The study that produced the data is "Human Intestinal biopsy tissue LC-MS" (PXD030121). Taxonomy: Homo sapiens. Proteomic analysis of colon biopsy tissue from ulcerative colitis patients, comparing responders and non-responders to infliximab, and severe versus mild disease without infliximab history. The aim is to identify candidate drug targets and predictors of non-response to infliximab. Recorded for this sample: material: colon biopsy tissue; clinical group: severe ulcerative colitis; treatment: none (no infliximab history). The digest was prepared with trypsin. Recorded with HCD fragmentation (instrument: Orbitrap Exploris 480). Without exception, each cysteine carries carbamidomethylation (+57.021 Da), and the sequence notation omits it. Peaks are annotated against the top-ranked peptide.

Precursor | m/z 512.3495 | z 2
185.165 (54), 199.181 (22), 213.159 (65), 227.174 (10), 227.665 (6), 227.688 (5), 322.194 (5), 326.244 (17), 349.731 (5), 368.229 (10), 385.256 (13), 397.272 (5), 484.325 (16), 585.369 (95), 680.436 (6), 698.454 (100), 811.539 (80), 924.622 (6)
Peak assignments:
mz,ion
385.256,y3 +PLR
484.325,y4 +V
585.369,y5 +T
698.454,y6 +L
349.731,y6++
811.539,y7 +I
924.622,y8 +L
213.159,b2 +VL
326.244,b3 +I
368.229,y3-NH3
397.272,y7-H2O++
185.165,a2
199.181,internal LI-CO
227.174,internal LI
ID: VLILTVPLR
Confidence: 0.99
Modified residues: none | Elemental formula: C49H90N12O11 | Precursor error: -0.7 ppm | Share of listed intensity explained: 96% | Cleavages seen: 6 of 8 | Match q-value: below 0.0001 | Protein: Band 3 anion transport protein (SLC4A1, P02730) | Position in protein: 862-870 | Species: Homo sapiens | Neutral mass: 1022.684 Da